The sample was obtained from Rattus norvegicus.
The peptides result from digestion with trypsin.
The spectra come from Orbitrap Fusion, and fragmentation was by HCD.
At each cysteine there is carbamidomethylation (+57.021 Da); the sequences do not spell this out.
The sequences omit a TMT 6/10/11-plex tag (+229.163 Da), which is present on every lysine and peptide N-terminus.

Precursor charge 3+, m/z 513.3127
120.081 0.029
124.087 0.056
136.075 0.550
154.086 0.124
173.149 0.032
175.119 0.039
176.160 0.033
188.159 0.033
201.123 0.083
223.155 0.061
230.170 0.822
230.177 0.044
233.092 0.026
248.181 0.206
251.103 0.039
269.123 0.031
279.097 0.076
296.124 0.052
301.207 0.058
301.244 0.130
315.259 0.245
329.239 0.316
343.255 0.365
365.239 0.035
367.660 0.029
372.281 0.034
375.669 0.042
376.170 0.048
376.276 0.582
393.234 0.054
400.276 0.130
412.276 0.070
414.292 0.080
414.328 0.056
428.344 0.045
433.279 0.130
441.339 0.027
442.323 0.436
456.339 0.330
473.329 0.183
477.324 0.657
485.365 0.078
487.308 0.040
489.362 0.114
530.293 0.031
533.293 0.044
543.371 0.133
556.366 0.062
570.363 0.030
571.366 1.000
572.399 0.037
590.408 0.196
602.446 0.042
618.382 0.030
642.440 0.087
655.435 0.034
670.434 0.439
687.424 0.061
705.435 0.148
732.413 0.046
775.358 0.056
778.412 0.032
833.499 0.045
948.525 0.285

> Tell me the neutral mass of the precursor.
With 1.00728 as the proton mass, (m/z − 1.00728) × 3 = 1536.916 Da.

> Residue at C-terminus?
Residue: lysine (K).

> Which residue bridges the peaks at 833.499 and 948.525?
The gap equals 115.026 and corresponds to aspartate (D), which has a residue mass of 115.027.

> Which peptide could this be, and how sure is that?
{"VIEVYDLTK": "secure"}

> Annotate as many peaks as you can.
136.075 = Y immonium; 230.170 = tag ion; 251.103 = YD-28 internal; 279.097 = YD internal; 301.244 = a(1); 329.239 = b(1); 376.276 = y(1); 414.328 = a(2); 442.323 = b(2); 477.324 = y(2); 543.371 = a(3); 571.366 = b(3); 572.399 = y(3)-18; 590.408 = y(3); 642.440 = a(4); 670.434 = b(4); 687.424 = y(4)-18; 705.435 = y(4); 833.499 = b(5); 948.525 = b(6)

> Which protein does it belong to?
Phagosome assembly factor 1 (Phaf1, O08654), residues 78 to 86.

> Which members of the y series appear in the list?
y1, y2, y3 and y4.

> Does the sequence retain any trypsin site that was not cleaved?
It has none.